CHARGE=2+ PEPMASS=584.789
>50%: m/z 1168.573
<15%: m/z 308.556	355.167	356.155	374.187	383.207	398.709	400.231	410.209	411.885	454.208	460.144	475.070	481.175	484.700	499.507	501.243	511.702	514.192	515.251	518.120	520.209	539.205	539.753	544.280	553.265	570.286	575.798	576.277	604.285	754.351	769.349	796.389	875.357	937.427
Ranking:
#1 SERPSPDAPGR 0.90
Elemental formula: C47H77N17O18
Explained intensity: 80%
Cleavages seen: 4 of 10
Protein's organism: Caulobacter vibrioides
Order not fixed by the main ion series: S1-R3, P4-P6, A8-P9, G10-R11
Assigned peaks: 1168.573 p; 769.349 b7; 400.231 y4; 796.389 y8; 398.709 y8(2+); 576.277 p-17(2+); 355.167 b3-18; 356.155 b3-17; 937.427 b9; 515.251 y5; 383.207 y4-17

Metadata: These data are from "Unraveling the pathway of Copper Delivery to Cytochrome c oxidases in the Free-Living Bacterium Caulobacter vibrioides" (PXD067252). The sample material stems from Caulobacter vibrioides NA1000. Recorded for this sample: strain: NA1000; material: whole cells. Digested with trypsin. Mass spectrometer used: timsTOF Pro.